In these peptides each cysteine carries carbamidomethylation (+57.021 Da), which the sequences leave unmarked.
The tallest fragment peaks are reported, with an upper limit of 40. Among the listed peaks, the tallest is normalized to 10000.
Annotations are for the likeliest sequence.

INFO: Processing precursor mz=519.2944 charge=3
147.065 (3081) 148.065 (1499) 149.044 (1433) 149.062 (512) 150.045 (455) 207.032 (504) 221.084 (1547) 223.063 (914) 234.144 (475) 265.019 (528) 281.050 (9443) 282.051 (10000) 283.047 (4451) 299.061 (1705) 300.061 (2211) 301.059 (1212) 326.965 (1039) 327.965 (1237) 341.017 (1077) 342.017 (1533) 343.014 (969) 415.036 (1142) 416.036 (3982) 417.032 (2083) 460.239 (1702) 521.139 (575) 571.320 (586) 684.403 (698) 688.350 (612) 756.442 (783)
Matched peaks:
m/z 234.14: y2
m/z 460.24: y4
m/z 571.32: b5
m/z 684.40: b6
m/z 688.35: y6
Call: SLRDVIALLDPESK (90%)
Modified residues: none
Formula: C68H118N18O23
Calculated monoisotopic mass: 1554.8617 Da
Share of listed intensity explained: 7%
Bond coverage: 5 of 13
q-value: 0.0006
Measured neutral mass: 1554.861 Da
Residues the ladder does not order: S1-V5, A7-L8, L9-D10, P11-E12, S13-K14

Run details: The sample: material: biological traces on historical clothing; extract: SDS-PAGE single band, trypsin digest. Protease used: trypsin. The spectra were recorded on Orbitrap Astral.